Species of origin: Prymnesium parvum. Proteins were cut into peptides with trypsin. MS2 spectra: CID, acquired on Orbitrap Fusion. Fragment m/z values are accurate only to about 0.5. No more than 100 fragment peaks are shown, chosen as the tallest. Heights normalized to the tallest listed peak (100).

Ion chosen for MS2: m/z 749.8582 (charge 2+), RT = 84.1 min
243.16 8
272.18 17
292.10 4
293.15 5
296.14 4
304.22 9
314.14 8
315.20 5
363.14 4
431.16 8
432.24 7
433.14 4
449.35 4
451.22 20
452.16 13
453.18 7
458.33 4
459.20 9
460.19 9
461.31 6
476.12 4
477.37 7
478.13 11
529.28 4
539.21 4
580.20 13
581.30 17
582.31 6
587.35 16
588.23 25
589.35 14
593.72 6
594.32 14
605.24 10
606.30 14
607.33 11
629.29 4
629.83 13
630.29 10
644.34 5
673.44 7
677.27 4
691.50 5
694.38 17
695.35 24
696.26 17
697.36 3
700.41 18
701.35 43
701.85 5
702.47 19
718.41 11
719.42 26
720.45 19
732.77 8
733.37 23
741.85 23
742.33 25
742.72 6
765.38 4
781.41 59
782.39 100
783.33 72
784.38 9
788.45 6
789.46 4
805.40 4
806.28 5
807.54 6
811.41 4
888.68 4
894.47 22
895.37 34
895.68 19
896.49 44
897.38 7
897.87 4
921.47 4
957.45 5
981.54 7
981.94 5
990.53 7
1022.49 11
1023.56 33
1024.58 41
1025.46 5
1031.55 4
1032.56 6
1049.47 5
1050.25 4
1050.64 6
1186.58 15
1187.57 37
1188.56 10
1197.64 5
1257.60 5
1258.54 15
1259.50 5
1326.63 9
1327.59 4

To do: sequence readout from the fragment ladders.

Precursor record: m/z 749.8582 | charge 2+ | neutral mass 1497.702 Da.

y ladder as read from the C-terminus, with water plus a proton (19.018) as the base:
y2 304.22: +285.20 = a gap that fits E + R, or V + W (order open)
y3 451.22: +147.00 = F
y4 580.20: +128.98 = E
y5 694.38: +114.18 = N
y6 781.41: +87.03 = S
y7 894.47: +113.06 = L/I
y8 1022.49: +128.02 = K/Q
MH+ exceeds the last y ion by 476.22, corresponding to a gap, not read here

b series, reading in from the N-terminus, initial value a proton (1.007):
b2 243.16: +242.15 = a gap that fits E + L/I, or K/Q + N (order open)
b3 314.14: +70.98 = A
b4 477.37: +163.23 = Y
b5 605.24: +127.87 = K/Q
b6 718.41: +113.17 = L/I
b7 805.40: +86.99 = S

These singly charged ions give only part of the sequence: <gap 242.15>AY(K/Q)LSNEF<gap 285.20>. L is written for L/I.

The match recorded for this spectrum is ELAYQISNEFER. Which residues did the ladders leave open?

EL weighs 242.127, for the gap of 242.15.
ER weighs 285.144, for the gap of 285.20.
The whole peptide comes to 1497.710 Da, against 1497.702 measured.

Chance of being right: 0.99
Peak labels: 781.41 (y6); 701.35 (b6-17); 588.23 (b5-17); 894.47 (y7); 451.22 (y3); 700.41 (b6-18); 694.38 (y5); 587.35 (b5-18); 580.20 (y4); 718.41 (b6); 1022.49 (y8); 605.24 (b5); 459.20 (b4-18); 304.22 (y2); 314.14 (b3); 243.16 (b2); 477.37 (b4); 788.45 (b7-17); 296.14 (b3-18); 805.40 (b7); 1031.55 (b9-17); 677.27 (y5-17); 449.35 (a4)